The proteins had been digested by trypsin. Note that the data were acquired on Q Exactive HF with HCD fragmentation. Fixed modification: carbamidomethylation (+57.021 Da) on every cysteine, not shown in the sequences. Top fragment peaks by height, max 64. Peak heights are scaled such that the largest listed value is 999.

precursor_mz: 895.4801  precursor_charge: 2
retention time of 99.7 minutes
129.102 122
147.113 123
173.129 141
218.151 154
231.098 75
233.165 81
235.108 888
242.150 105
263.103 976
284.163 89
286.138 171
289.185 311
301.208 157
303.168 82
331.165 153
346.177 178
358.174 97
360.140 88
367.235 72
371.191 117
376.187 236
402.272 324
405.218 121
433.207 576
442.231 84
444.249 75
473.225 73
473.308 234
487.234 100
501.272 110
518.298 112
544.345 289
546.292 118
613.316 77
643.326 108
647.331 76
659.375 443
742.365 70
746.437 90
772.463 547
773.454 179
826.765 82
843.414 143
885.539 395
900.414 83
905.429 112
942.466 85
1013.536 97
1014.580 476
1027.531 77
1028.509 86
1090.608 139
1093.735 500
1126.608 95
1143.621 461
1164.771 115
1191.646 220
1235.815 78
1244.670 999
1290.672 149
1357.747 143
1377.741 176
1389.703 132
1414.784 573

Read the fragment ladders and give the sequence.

Since the precursor at m/z 895.4801 has charge 2+, its neutral mass is 1788.946 Da.

With water plus a proton (19.018) as the starting point, the y ladder from the C-terminus reads:
y1 147.113: +128.095 = K
y2 218.151: +71.038 = A
y3 289.185: +71.034 = A
y4 402.272: +113.087 = L/I
y5 473.308: +71.036 = A
y6 544.345: +71.037 = A
y7 659.375: +115.030 = D
y8 772.463: +113.088 = L/I
y9 885.539: +113.076 = L/I
y10 1014.580: +129.041 = E
y11 1143.621: +129.041 = E
y12 1244.670: +101.049 = T
y13 1357.747: +113.077 = L/I
y14 1414.784: +57.037 = G
From the final y ion to the full peptide (MH+): 375.17 = a gap that this step does not resolve

b series, read from the N-terminus, starting from a proton (1.007):
b2 263.103: +262.096 = possibly D + F, or M + M (order not shown)
b3 376.187: +113.084 = L/I
b4 433.207: +57.020 = G
b5 546.292: +113.085 = L/I
b6 647.331: +101.039 = T
b8 905.429: +258.098 = perhaps E + E

Combined: (262.096 Da)LGLTEELLDAALAAK. These steps give only the mass of each gap. Read L as L or I.

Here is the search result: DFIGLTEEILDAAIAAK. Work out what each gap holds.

DF weighs 262.095, for the gap of 262.096.
Its calculated mass is 1788.951 Da, and the precursor gives 1788.946.

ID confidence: confident, 99%
Annotated peaks:
* 147.113 = y1
* 218.151 = y2
* 289.185 = y3
* 402.272 = y4
* 473.308 = y5
* 544.345 = y6
* 659.375 = y7
* 772.463 = y8
* 885.539 = y9
* 1014.580 = y10
* 1143.621 = y11
* 1244.670 = y12
* 1357.747 = y13
* 1414.784 = y14
* 263.103 = b2
* 376.187 = b3
* 433.207 = b4
* 546.292 = b5
* 647.331 = b6
* 905.429 = b8
* 129.102 = y1-H2O
* 1126.608 = y11-NH3
* 358.174 = b3-H2O
* 235.108 = a2
* 518.298 = a5
* 231.098 = internal TE
* 360.140 = internal TEE
* 371.191 = internal LDAA
* 473.225 = internal LTEE